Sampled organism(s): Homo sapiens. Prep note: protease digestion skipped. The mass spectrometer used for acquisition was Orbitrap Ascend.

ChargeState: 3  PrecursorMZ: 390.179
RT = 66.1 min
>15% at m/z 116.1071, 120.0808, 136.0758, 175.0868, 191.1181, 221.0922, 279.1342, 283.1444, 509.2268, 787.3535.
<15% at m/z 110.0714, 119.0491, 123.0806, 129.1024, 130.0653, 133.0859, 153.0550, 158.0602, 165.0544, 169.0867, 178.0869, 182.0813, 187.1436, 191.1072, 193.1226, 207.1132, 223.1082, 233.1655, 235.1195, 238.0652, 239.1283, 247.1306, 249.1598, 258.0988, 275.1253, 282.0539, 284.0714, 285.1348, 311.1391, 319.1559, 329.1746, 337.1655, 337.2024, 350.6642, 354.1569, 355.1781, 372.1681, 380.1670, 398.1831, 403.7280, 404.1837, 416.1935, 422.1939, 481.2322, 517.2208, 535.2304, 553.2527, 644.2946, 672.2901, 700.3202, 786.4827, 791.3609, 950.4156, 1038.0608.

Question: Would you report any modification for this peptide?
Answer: No modification to report.

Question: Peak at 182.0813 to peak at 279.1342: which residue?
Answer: With a residue mass of 97.0528, proline (P) matches the gap of 97.0529.

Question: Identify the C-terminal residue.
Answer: The residue is tyrosine (Y).

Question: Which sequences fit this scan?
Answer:
- AFYSFHHPY	0.99

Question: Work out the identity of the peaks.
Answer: 182.0813 [y1 +Y]; 279.1342 [y2 +P]; 416.1935 [y3 +H]; 553.2527 [y4 +H]; 700.3202 [y5 +F]; 350.6642 [y5++]; 787.3535 [y6 +S]; 950.4156 [y7 +Y]; 398.1831 [y3-H2O]; 191.1181 [a2]; 235.1195 [HP internal]; 247.1306 [HH-CO internal]; 275.1253 [HH internal]; 283.1444 [FY-CO internal]; 285.1348 [FH internal]; 311.1391 [FY internal]; 354.1569 [SFH-H2O internal]; 372.1681 [SFH internal]; 422.1939 [FHH internal]; 509.2268 [SFHH internal]; 535.2304 [YSFH internal]; 110.0714 [imm(H)]; 120.0808 [imm(F)]; 136.0758 [imm(Y)]

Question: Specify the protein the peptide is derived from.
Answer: Membrane-spanning 4-domains subfamily A member 4A (MS4A4A, Q96JQ5), residues 156 to 164.

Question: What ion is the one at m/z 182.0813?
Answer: The ion observed at m/z 182.0813 is y1. It represents the last residue (Y), charge 1+.

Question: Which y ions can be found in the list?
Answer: y1, y2, y3, y4, y5, y6 and y7.